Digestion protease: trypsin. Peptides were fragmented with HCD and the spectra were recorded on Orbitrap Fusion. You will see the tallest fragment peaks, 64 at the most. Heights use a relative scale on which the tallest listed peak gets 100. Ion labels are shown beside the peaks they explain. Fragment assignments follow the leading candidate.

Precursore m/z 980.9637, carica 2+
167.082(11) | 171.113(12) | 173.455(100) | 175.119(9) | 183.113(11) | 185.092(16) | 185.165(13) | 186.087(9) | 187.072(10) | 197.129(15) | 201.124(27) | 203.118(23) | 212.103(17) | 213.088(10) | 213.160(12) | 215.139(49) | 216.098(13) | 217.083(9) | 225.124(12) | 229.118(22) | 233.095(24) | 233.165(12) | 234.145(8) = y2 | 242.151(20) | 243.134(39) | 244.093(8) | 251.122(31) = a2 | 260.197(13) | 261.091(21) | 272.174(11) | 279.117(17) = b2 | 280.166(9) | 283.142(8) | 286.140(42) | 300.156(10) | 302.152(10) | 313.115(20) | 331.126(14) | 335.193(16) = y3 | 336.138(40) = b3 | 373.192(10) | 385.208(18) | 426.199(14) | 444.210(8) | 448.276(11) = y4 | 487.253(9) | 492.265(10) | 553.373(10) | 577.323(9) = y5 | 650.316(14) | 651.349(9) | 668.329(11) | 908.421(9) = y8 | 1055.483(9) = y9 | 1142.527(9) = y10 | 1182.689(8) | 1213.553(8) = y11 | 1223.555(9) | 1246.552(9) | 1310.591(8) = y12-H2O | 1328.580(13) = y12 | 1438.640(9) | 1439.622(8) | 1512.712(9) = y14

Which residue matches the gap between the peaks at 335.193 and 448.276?
The two peaks differ by 113.083; this matches leucine or isoleucine (L/I), residue mass 113.084.

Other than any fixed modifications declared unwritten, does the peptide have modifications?
No, none to report.

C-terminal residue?
Lysine (K).

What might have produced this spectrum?
FMGLAIDASFDTDEITSK
How sure: confident

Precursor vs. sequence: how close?
The m/z should be 980.9641 in theory, so the error is -0.4 ppm.

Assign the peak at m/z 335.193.
The peak at m/z 335.193 comes from y3, that is, the last 3 residues (TSK), charge 1+.

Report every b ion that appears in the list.
b2 and b3.

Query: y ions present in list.
y2, y3, y4, y5, y8, y9, y10, y11, y12 and y14.